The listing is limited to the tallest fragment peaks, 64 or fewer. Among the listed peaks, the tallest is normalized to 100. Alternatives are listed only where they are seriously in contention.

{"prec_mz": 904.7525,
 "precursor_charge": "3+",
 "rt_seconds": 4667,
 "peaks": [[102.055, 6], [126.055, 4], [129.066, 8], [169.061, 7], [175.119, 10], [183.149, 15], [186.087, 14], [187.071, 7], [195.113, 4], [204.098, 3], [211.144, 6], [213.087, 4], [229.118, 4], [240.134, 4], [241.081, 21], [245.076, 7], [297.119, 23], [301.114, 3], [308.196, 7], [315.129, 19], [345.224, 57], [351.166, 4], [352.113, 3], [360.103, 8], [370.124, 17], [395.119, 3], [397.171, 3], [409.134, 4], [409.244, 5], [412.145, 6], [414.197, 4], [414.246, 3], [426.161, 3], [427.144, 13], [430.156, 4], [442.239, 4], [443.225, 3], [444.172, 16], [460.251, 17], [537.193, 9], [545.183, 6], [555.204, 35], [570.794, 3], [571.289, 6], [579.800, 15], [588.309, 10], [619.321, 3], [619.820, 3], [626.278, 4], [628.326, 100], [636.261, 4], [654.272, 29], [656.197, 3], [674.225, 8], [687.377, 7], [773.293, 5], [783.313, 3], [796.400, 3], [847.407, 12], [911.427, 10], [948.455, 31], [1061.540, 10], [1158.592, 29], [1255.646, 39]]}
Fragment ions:
m/z 175.119: y1 +R
m/z 345.224: y3 +GL
m/z 460.251: y4 +N[Deamidated]
m/z 588.309: y5 +Q
m/z 687.377: y6 +V
m/z 847.407: y7 +C[Carbamidomethyl]
m/z 948.455: y8 +T
m/z 1061.540: y9 +I
m/z 1158.592: y10 +P
m/z 579.800: y10++
m/z 1255.646: y11 +P
m/z 628.326: y11++
m/z 444.172: b4
m/z 442.239: y4-H2O
m/z 443.225: y4-NH3
m/z 570.794: y10-H2O++
m/z 619.321: y11-H2O++
m/z 241.081: b2-NH3
m/z 370.124: b3-NH3
m/z 426.161: b4-H2O
m/z 427.144: b4-NH3
m/z 555.204: b5-NH3
m/z 654.272: b6-NH3
m/z 783.313: b7-NH3
m/z 169.061: int EG-H2O
m/z 183.149: int IP-CO
m/z 186.087: int GQ
m/z 187.071: int EG
m/z 195.113: int PP
m/z 211.144: int IP
m/z 229.118: int VE
m/z 245.076: int DE
m/z 297.119: int EGQ-H2O
m/z 301.114: int GQD
m/z 308.196: int IPP
m/z 315.129: int EGQ
m/z 360.103: int DED
m/z 409.244: int PPIT
m/z 414.197: int EGQV
m/z 430.156: int EGQD
m/z 571.289: int PITC[Carbamidomethyl]V
m/z 102.055: imm E
m/z 619.820: y11-H2O++ isotope
Top hit: QEEGQVEGQDEDIPPITC[Carbamidomethyl]VQN[Deamidated]GLR, probable
Explained intensity: 86%; From protein: Collagen alpha-1(I) chain (COL1A1, P02452); Protein positions: 23-46; Precursor neutral mass: 2711.236 Da; Stretches of unproven order: Q1-G4, Q5-I13, G22-L23

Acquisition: The sample was taken from Homo sapiens. Sample details: strain: normal human dermal fibroblasts (primary); material: cell culture supernatant (secreted proteins); treatment: untreated control; method: label-free DDA, Q Exactive. The spectra were recorded with HCD fragmentation.